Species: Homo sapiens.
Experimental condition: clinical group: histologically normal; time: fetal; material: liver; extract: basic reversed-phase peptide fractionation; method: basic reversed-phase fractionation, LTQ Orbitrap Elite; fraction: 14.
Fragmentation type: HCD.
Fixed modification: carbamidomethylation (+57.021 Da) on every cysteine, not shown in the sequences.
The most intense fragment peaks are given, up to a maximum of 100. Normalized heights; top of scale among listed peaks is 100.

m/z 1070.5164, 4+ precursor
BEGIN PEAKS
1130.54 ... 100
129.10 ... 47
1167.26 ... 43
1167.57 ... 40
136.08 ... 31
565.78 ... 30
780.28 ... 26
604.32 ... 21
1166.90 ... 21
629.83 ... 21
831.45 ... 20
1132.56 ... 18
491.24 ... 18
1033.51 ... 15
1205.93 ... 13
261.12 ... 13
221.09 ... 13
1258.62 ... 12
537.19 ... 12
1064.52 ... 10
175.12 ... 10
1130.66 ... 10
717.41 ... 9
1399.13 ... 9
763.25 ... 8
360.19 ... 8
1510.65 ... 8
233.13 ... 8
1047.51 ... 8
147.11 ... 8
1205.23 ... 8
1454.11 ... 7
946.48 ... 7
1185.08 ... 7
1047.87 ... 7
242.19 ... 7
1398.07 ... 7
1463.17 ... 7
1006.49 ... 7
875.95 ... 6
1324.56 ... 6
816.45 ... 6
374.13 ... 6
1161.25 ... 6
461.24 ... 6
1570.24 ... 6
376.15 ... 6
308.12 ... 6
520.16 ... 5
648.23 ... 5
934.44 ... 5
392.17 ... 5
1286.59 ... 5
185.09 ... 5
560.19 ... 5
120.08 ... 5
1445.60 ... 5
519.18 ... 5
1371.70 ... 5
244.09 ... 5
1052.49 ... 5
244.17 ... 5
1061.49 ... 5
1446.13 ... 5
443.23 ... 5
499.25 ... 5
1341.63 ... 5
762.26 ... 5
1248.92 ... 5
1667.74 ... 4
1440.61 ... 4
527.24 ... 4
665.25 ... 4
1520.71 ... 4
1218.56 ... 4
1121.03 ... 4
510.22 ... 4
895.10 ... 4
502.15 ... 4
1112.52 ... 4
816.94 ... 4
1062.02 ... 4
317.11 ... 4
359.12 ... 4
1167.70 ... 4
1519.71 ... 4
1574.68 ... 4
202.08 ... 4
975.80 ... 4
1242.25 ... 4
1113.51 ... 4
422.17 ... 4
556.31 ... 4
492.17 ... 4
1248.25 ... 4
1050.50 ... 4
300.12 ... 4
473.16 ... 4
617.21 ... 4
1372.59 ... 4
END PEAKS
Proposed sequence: YGSNDQDPYVTLKDTEQYEREDFLIKPSDNLIVCGR with an M+1 precursor
How sure: 80%
Runners-up: YGSNDQDPYVTLKDTEQ[Deamidated]YEREDFLIKPSDNLIVCGR (10%)
Either deamidation, or the instrument picked a heavier isotope.
From protein: Periodic tryptophan protein 1 homolog (PWP1, Q13610); Location: 121-156; Protein's organism: Homo sapiens; Precursor neutral mass: 4278.036 Da (M+1 peak)
Labelled peaks for the leading candidate:
120.08	F immonium
136.08	Y immonium
175.12	y1
221.09	b2
300.12	int PSD
308.12	b3
317.11	int SND
359.12	int DQD
360.19	int PYV
374.13	int GSND
376.15	int DPY
392.17	y3
422.17	b4
461.24	int PYVT
473.16	int NDQD
491.24	y4
519.18	b5-H2O
520.16	b5-NH3
527.24	int PSDNL
537.19	b5
565.78	y10 2+
604.32	y5
629.83	y11 2+
648.23	b6-NH3
665.25	b6
717.41	y6
763.25	b7-NH3
780.28	b7
816.45	y14 2+
831.45	y7
946.48	y8
1033.51	y9